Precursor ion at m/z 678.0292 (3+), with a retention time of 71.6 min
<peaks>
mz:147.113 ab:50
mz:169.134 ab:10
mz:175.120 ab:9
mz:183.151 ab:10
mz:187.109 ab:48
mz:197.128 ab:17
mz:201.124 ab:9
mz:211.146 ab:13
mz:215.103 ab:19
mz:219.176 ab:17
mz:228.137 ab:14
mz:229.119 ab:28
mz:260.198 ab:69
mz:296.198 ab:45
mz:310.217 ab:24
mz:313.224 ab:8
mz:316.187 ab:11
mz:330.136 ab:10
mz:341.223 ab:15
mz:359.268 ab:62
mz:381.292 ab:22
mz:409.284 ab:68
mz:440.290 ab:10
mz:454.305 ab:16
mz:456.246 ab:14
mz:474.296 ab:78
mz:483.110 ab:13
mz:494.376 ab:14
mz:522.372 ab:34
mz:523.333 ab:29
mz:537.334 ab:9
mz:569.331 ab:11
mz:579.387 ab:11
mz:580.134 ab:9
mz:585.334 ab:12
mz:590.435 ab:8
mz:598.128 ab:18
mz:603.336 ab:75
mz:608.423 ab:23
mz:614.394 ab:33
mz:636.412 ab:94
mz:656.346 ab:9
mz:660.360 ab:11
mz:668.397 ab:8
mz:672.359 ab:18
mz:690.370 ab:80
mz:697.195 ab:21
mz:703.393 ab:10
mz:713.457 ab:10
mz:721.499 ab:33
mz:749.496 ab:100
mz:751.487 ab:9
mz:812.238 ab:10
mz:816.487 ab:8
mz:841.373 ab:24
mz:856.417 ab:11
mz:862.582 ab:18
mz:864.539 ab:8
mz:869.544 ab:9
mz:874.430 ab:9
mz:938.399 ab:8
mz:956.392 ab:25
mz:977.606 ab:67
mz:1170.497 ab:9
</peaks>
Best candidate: LPVVIGGLLDVDC(triox)SEDVIK (0.90)
Modified residues: trioxidation on C13 | Elemental formula: C88H150N20O32S | Precursor error: +10.4 ppm | Bond coverage: 17 of 18 | Source protein: Clathrin heavy chain 1 (CLTC, Q00610) | Organism: Homo sapiens | Neutral mass: 2031.066 Da
Ions assigned:
147.113 → y1
169.134 → PV-CO internal
183.151 → a2
187.109 → DV-CO internal
197.128 → PV internal
201.124 → LD-CO internal
211.146 → b2
215.103 → DV internal
228.137 → IGG internal
229.119 → LD internal
260.198 → y2
296.198 → PVV internal
310.217 → b3
341.223 → IGGL internal
359.268 → y3
381.292 → a4
409.284 → b4
474.296 → y4
494.376 → a5
522.372 → b5
579.387 → b6
585.334 → y5-H2O
603.336 → y5
636.412 → b7
672.359 → p-NH3+++
690.370 → y6
721.499 → a8
749.496 → b8
841.373 → y7
862.582 → b9
956.392 → y8
977.606 → b10
1170.497 → y10

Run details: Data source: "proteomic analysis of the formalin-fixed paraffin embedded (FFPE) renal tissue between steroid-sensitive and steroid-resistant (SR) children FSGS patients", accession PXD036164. Taxonomy: Homo sapiens. The sample: material: kidney biopsy, formalin-fixed paraffin-embedded; clinical group: focal segmental glomerulosclerosis (children). Enzymatic digestion was performed using trypsin. Instrument = Q Exactive HF; fragmentation = HCD.